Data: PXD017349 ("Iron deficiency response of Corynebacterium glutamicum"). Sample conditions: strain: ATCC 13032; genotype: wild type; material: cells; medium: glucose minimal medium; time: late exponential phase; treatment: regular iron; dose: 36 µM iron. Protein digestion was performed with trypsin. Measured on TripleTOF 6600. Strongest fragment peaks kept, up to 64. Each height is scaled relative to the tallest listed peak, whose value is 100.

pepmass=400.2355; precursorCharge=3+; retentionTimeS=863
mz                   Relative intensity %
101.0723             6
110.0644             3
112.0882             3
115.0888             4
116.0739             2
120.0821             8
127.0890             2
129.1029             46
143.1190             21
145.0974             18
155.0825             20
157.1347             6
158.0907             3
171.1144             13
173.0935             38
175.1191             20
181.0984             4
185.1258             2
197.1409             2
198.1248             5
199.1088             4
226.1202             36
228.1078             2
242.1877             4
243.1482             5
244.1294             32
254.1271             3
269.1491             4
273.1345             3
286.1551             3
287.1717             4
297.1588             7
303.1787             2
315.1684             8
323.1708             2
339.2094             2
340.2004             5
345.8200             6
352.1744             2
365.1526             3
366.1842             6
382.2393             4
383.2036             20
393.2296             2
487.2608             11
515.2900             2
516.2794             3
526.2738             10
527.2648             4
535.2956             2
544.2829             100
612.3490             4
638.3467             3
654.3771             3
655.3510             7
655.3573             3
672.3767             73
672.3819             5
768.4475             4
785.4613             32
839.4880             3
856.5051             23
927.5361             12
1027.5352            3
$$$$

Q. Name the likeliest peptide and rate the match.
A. VATAALKGSPQR, probability 99%

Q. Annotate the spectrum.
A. {"544.2829": "y5", "672.3767": "y6", "173.0935": "int. AT", "226.1202": "int. PQ", "785.4613": "y7", "244.1294": "int. ATA", "856.5051": "y8", "143.1190": "a2", "175.1191": "y1", "383.2036": "y3-17", "155.0825": "int. AT-18", "145.0974": "int. AT-28", "171.1144": "b2", "927.5361": "y9", "487.2608": "y4", "526.2738": "y5-18", "315.1684": "int. ATAA", "655.3510": "y6-17", "101.0723": "immonium Q", "198.1248": "int. PQ-28", "242.1877": "int. LK", "112.0882": "immonium R-17", "158.0907": "y1-17", "286.1551": "y2-17", "303.1787": "y2", "393.2296": "y7(2+)"}

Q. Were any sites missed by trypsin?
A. It contains 1, located after K7.

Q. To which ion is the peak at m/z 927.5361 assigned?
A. You are looking at y9 at m/z 927.5361, which corresponds to the last 9 residues (AALKGSPQR), charge 1+.